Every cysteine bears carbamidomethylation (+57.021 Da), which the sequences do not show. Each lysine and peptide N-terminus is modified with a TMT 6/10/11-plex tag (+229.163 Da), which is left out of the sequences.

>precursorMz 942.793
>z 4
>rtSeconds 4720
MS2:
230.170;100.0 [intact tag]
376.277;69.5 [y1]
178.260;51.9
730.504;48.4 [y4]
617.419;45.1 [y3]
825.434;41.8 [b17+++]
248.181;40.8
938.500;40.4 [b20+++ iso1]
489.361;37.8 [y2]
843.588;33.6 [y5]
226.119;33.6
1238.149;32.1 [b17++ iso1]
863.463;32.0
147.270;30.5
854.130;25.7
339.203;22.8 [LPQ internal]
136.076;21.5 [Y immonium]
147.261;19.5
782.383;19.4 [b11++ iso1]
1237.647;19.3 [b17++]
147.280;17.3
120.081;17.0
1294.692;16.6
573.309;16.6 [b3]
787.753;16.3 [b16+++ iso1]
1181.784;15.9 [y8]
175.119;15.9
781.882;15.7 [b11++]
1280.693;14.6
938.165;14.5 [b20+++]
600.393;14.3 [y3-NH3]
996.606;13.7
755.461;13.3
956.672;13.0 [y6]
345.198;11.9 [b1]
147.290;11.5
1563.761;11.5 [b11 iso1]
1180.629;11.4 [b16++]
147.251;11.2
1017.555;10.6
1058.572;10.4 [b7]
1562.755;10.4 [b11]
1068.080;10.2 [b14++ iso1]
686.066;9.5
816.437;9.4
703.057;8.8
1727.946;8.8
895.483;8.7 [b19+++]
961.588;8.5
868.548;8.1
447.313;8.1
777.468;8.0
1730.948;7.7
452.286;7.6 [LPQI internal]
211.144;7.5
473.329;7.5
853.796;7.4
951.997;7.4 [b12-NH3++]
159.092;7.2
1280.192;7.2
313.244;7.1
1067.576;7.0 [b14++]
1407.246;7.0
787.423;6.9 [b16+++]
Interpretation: DLDELSRYPEDKITPENLPQILLQLK
Estimated confidence: high, 99%
PTMs: only the fixed ones
Molecular formula: C162[13C]12H286N37[15N]3O51
Monoisotopic mass: 3767.1329 Da
Intensity explained: 60%
Bonds covered: 15 of 25
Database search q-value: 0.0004
Observed mass: 3767.143 Da
Order not fixed by the main ion series: L2-D3, E4-R7, Y8-D11, K12-T14, P15-E16

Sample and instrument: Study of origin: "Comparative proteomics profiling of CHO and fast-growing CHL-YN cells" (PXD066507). The sample was obtained from Cricetulus griseus. Conditions of this sample: tmt channels: CHO-K1-IgG cells, CHL-YN-IgG cells, lung tissue (triplicates); fraction: 24. The proteins underwent trypsin digestion. Mass spectrometer Orbitrap Fusion Lumos, fragmentation HCD.